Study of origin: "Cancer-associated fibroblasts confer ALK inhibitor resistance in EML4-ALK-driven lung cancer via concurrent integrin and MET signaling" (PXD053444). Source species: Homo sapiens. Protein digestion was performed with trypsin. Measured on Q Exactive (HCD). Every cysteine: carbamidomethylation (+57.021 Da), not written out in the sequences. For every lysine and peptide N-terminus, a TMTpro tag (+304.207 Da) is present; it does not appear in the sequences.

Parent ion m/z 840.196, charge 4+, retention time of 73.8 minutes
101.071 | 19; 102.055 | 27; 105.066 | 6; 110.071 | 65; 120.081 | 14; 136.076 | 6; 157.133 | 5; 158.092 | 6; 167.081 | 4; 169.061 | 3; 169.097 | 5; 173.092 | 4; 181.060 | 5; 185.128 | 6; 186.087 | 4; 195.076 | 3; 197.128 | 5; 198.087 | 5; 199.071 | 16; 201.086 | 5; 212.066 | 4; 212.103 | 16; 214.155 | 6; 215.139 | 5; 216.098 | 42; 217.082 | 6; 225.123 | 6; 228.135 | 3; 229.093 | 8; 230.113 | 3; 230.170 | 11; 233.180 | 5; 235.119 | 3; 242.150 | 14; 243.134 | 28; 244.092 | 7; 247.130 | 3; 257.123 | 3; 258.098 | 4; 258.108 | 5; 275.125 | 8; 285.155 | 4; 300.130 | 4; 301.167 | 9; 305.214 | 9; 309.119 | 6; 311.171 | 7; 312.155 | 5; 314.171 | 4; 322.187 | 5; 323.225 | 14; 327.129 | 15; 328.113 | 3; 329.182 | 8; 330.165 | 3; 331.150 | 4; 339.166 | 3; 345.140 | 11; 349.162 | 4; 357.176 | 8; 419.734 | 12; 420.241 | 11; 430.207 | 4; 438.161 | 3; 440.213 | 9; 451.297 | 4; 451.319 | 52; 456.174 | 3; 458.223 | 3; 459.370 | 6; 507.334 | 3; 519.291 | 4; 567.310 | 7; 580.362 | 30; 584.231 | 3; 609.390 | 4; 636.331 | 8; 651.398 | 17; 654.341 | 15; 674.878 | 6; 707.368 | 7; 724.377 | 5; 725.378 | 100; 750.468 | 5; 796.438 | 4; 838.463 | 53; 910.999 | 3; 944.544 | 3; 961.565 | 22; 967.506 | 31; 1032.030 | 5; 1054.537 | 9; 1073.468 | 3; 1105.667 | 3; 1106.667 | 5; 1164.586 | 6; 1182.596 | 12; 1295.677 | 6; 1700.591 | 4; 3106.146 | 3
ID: DFSALESQLQDTQELLQEENRQK
Conf.: 0.90
Close rivals: n/a
Mods: only the fixed ones
Explained intensity: 45%
Backbone bonds with an ion: 11 of 22
Protein: Myosin-9 (MYH9, P35579)
Organism: Homo sapiens
Residues whose order the peaks leave open: Q10-L15, L16-Q22
Peak labels: 101.071 imm(Q) | 102.055 imm(E) | 120.081 imm(F) | 305.214 tag ion | 311.171 int(SQL-H2O) | 312.155 int(LES-H2O) | 314.171 int(ALE) | 327.129 int(ESQ-H2O) | 329.182 int(SQL) | 330.165 int(LES) | 345.140 int(ESQ) | 357.176 int(LQD) | 420.241 b1+ | 451.319 y1+ | 458.223 int(LESQ) | 567.310 b2+ | 636.331 b3-H2O+ | 654.341 b3+ | 674.878 y8++ | 707.368 b4-H2O+ | 725.378 b4+ | 838.463 b5+ | 967.506 b6+ | 1032.030 y14++ | 1054.537 b7+ | 1164.586 b8-H2O+ | 1182.596 b8+ | 1295.677 b9+